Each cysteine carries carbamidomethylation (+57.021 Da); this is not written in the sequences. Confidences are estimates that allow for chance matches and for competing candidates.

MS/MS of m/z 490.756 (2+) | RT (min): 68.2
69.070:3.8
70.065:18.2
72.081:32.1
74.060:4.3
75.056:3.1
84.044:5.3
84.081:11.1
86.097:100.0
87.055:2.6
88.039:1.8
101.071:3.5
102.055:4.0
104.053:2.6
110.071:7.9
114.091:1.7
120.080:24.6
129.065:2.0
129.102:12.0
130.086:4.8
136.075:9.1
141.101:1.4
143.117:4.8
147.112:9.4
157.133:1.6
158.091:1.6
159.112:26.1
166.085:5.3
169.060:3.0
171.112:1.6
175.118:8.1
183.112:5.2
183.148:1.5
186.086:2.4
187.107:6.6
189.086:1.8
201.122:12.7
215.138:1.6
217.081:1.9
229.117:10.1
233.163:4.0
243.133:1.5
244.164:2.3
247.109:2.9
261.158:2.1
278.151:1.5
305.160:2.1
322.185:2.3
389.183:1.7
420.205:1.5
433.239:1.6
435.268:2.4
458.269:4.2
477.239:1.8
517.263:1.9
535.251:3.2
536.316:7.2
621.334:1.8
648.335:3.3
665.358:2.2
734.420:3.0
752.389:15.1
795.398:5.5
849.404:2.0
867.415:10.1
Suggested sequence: IDSETLFR - 99%
Modifications: none
Elemental formula: C43H69N11O15
Calculated monoisotopic mass: 979.4975 Da
Backbone bonds with an ion: 7 of 7
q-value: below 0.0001
Protein: GDP-mannose pyrophosphorylase Aa (GMPPA, A0A671XDT0)
Position in protein: 399-406
Protein's organism: Sparus aurata
Precursor neutral mass: 979.497 Da
Order taken from the database: none
Fragment annotation:
74.060: imm T
84.044: imm E-H2O
86.097: imm L/I
88.039: imm D
102.055: imm E
120.080: imm F
158.091: y1-NH3
175.118: y1
189.086: internal SE-CO
201.122: a2
215.138: internal TL
217.081: internal SE
229.117: b2
233.163: internal LF-CO
261.158: internal LF
305.160: y2-NH3
322.185: y2
435.268: y3
536.316: y4
648.335: y5-NH3
665.358: y5
752.389: y6
849.404: y7-H2O
867.415: y7

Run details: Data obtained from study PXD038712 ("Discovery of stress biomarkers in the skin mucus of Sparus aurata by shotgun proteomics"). Sample from Sparus aurata. Skin mucus diluted, solubilised with DTT/EDTA buffer, cleaned up with a 2D clean-up kit, SP3 preparation, trypsin/LysC digestion; nanoLC C18 (50 cm) on Q Exactive, positive DDA top-10 HCD. Sample details: material: skin mucus; treatment: hypoxia. The enzyme used for digestion was trypsin. The spectra were recorded on Q Exactive.